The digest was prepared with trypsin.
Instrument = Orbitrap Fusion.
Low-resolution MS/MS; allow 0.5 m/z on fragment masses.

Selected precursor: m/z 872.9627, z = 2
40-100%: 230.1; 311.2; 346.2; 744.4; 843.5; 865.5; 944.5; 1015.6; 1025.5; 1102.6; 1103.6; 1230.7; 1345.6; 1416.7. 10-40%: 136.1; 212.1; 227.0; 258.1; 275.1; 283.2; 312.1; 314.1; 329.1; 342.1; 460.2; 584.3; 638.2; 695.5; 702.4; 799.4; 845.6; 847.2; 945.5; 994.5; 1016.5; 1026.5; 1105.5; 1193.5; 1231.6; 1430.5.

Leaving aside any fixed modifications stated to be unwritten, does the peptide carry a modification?
No, none to report.

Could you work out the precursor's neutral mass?
1743.911 Da, where the mass equals 2 times (m/z − 1.00728).

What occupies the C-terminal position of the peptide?
The residue is arginine (R).

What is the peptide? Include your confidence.
GATVADGASATVGNITIAR
Certainty: 99%

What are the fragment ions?
b3-H2O = 212.1, b3 = 230.1, b4-H2O = 311.2, b4 = 329.1, y3-NH3 = 342.1, y4 = 460.2, y7 = 744.4, y8 = 843.5, y9 = 944.5, y9 13C = 945.5, y10 = 1015.6, y10 13C = 1016.5, y11 = 1102.6, y11 13C = 1103.6, y13 = 1230.7, y13 13C = 1231.6, y14 = 1345.6, y15 = 1416.7

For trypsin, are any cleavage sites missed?
No, none.

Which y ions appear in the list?
y4, y7, y8, y9, y10, y11, y13, y14 and y15.

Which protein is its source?
Hemolysin-type calcium-binding region (Tery_3470, Q10YW4), residues 606 to 624.

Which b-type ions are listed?
b3 and b4.